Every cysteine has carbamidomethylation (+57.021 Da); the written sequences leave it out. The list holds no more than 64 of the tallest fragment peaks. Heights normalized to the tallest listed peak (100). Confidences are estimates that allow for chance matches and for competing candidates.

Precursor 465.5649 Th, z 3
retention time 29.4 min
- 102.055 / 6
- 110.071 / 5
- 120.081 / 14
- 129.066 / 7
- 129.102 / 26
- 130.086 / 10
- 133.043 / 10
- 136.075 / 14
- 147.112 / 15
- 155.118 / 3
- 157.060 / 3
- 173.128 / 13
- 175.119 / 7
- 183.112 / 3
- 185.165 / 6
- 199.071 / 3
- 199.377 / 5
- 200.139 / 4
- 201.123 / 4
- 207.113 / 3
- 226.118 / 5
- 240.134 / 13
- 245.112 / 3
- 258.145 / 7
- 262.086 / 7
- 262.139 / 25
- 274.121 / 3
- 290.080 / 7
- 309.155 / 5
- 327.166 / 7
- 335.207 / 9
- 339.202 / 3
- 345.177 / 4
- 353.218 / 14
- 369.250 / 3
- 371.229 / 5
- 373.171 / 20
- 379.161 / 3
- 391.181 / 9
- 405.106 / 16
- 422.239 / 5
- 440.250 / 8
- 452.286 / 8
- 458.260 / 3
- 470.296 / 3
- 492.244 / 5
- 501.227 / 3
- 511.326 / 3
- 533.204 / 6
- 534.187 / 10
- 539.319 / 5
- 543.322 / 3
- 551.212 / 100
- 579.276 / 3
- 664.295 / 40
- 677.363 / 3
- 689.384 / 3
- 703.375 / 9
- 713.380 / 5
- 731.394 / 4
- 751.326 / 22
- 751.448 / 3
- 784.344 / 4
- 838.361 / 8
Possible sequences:
1) EKLVSSSLCEDK | near certain, 99%
Formula: C57H99N15O23S
Monoisotopic mass: 1393.6759 Da
Error: -2.2 ppm
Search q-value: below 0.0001
Neutral mass: 1393.673 Da
Order not fixed by the main ion series: E1-K2
Peaks accounted for:
147.112 → y_1
262.139 → y_2
391.181 → y_3
551.212 → y_4
664.295 → y_5
751.326 → y_6
838.361 → y_7
258.145 → b_2
371.229 → b_3
470.296 → b_4
731.394 → b_7
129.102 → y_1-H2O
130.086 → y_1-NH3
245.112 → y_2-NH3
373.171 → y_3-H2O
533.204 → y_4-H2O
534.187 → y_4-NH3
240.134 → b_2-H2O
353.218 → b_3-H2O
452.286 → b_4-H2O
539.319 → b_5-H2O
713.380 → b_7-H2O
102.055 → a_1
173.128 → internal SL-CO
183.112 → internal SL-H2O
201.123 → internal SL
262.086 → internal CE-CO
274.121 → internal LC
290.080 → internal CE
405.106 → internal CED
133.043 → imm(C(cam))

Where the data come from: Organism of origin: Schistosoma mansoni. Proteins were cut into peptides with trypsin. The measurements were made on Q Exactive HF.